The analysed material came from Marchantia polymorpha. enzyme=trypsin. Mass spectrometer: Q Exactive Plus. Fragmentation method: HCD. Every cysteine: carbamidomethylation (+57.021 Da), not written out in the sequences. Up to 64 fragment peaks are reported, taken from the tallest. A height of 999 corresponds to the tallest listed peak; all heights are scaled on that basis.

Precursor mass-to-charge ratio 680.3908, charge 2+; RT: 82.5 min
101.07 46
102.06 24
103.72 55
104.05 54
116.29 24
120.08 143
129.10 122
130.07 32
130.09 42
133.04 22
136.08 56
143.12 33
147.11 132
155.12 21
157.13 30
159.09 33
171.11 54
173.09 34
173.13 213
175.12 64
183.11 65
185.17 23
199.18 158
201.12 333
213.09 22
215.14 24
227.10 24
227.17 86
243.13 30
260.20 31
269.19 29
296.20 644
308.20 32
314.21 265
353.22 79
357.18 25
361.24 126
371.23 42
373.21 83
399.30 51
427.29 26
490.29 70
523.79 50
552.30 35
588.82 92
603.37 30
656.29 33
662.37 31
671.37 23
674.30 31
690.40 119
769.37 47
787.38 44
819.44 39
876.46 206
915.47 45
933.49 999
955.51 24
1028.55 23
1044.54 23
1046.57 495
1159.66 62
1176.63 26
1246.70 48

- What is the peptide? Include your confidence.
  - LSILGGESLETLK	0.99

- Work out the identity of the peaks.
  147.11 = y1 | 260.20 = y2 | 361.24 = y3 | 490.29 = y4 | 603.37 = y5 | 690.40 = y6 | 819.44 = y7 | 876.46 = y8 | 933.49 = y9 | 1046.57 = y10 | 523.79 = y10²⁺ | 1159.66 = y11 | 1246.70 = y12 | 201.12 = b2 | 314.21 = b3 | 427.29 = b4 | 129.10 = y1-H2O | 130.09 = y1-NH3 | 915.47 = y9-H2O | 1028.55 = y10-H2O | 183.11 = b2-H2O | 296.20 = b3-H2O | 173.13 = a2 | 399.30 = a4 | 143.12 = int(LG-CO) | 171.11 = int(LG) | 199.18 = int(IL-CO) | 215.14 = int(TL) | 227.17 = int(IL) | 243.13 = int(LE) | 357.18 = int(LGGE) | 371.23 = int(SILG) | 102.06 = imm E

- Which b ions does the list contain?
  b2, b3 and b4.